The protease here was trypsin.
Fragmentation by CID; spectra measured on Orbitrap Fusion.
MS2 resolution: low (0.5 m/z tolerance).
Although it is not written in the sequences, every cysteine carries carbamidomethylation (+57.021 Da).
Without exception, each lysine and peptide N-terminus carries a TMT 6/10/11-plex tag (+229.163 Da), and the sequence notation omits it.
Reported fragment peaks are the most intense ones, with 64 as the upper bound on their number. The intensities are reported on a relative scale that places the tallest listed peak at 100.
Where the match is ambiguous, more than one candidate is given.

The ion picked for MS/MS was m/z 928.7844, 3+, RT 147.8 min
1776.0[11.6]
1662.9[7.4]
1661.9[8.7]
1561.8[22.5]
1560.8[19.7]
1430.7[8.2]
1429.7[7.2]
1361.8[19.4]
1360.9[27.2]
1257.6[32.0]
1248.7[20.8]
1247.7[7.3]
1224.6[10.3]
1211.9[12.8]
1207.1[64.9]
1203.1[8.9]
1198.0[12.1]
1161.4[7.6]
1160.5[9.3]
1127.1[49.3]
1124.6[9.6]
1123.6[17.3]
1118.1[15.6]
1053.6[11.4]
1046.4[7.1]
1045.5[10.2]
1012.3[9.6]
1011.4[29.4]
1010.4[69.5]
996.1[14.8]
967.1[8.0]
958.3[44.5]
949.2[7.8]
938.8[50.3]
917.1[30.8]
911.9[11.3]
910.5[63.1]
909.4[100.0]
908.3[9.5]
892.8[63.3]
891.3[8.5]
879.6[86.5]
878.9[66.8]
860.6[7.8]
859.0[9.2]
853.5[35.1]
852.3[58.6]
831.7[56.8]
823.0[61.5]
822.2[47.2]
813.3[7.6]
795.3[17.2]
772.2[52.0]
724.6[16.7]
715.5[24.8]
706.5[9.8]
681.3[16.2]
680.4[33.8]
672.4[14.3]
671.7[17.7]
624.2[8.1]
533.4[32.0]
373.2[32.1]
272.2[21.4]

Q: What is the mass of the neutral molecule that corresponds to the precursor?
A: Result 2783.331 Da; calc: (m/z − 1.00728) × 3.

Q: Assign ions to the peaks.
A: {"272.2": "y_2+", "373.2": "y_3+", "533.4": "y_4+", "680.4": "y_5+", "795.3": "y_6+", "852.3": "y_7+", "909.4": "y_8+", "1010.4": "y_9+", "1123.6": "y_10+", "1224.6": "y_11+", "813.3": "y_15++", "1045.5": "b_7+", "1160.5": "b_8+", "1247.7": "b_9+", "724.6": "b_11++", "1560.8": "b_12+", "1661.9": "b_13+", "831.7": "b_13++", "938.8": "b_15++", "967.1": "b_16++", "891.3": "y_8-H2O+", "1429.7": "b_11-H2O+", "715.5": "b_11-H2O++", "772.2": "b_12-H2O++", "878.9": "b_14-H2O++", "958.3": "b_16-H2O++", "681.3": "y_5+ isotope", "853.5": "y_7+ isotope", "910.5": "y_8+ isotope", "1011.4": "y_9+ isotope", "1046.4": "b_7+ isotope", "1124.6": "y_10+ isotope", "1161.4": "b_8+ isotope", "1561.8": "b_12+ isotope", "1662.9": "b_13+ isotope"}

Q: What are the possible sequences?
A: IDQWSGEDSLSLTLTGGDFCTPR - firm, 99%